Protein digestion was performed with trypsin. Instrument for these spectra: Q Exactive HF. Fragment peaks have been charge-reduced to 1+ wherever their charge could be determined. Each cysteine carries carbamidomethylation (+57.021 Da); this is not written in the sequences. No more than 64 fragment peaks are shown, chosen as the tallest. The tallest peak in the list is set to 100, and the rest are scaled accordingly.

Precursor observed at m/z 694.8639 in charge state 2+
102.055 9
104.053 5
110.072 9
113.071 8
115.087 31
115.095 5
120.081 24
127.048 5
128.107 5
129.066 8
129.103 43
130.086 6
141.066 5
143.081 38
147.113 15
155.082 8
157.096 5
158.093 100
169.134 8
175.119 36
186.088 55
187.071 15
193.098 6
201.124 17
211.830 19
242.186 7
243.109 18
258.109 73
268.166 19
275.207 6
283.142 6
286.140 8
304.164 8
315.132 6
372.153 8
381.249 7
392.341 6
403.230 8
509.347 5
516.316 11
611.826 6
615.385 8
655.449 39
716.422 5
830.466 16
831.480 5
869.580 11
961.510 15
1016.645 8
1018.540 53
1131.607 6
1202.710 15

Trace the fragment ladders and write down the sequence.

The uncharged mass of the precursor at m/z 694.8639 (2+) is 1387.713 Da.

The y ladder begins at 19.018 (water plus a proton) and is read from the C-terminus:
y1 175.119: +156.101 = R
y2 304.164: +129.045 = E
y3 403.230: +99.066 = V
y4 516.316: +113.086 = L/I
y5 615.385: +99.069 = V
y6 716.422: +101.037 = T
y7 830.466: +114.044 = N
y8 961.510: +131.044 = M
y9 1018.540: +57.030 = G
y10 1131.607: +113.067 = L/I
Delta (MH+ - last y): 257.11 = maybe A + W, or E + Q; order not shown

Here is the b series, read from the N-terminus and starting from a proton (1.007):
b2 143.081: +142.074 = perhaps A + A
b3 258.109: +115.028 = D

Together the steps give [142.074 Da]DLGMNTVLVER, with each open stretch written as its mass. L = Leu or Ile.

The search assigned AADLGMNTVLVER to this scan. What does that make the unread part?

- AA: calculated 142.074, observed 142.074
Peptide mass: 1387.713 Da (calculated).

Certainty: 99%
Fragment annotation: 102.06 = imm E; 104.05 = imm M; 115.09 = a2; 143.08 = b2; 158.09 = y1-NH3; 175.12 = y1; 187.07 = AD internal; 201.12 = TV internal; 258.11 = b3; 286.14 = DLG internal; 304.16 = y2; 403.23 = y3; 516.32 = y4; 615.39 = y5; 716.42 = y6; 830.47 = y7; 961.51 = y8; 1018.54 = y9; 1131.61 = y10